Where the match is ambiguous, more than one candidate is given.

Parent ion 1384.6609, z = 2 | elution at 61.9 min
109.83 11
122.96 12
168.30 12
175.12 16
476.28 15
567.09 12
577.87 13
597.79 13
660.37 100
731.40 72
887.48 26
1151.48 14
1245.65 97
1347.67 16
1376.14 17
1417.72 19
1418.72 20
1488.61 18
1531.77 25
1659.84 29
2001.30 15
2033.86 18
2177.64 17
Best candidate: [+42.0106]-SSTK[+114.0429]DM[+15.9949]STVQNATPFNGVAPSTTVR
Match probability: 90%
Lower-ranked matches: none
Intensity explained: 72%
Backbone bonds with an ion: 9 of 24
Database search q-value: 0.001
Observed mass: 2767.307 Da
Order not fixed by the main ion series: S1-V9, A12-T13, P14-N16, G17-V18, P20-S21, T22-V24
Peaks accounted for:
m/z 660.37: y6
m/z 1245.65: y12
m/z 731.40: y7
m/z 1659.84: y16
m/z 887.48: y9
m/z 1531.77: y15
m/z 1418.72: y14 M+1
m/z 1417.72: y14
m/z 1376.14: precursor-NH3^2+
m/z 175.12: y1
m/z 476.28: y4

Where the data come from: The sample was sourced from Arabidopsis thaliana. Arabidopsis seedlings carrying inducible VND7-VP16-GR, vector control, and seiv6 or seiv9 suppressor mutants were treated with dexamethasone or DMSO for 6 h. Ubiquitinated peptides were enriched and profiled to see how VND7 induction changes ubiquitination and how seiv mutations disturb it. Recorded for this sample: material: seedling; treatment: dexamethasone (DEX); dose: 10 uM; time: 6 h; medium: Murashige and Skoog medium; extract: ubiquitin remnant (K-ε-GG) peptide immunoprecipitation. Digestion: trypsin. MS/MS on Q Exactive Plus, fragmentation by HCD.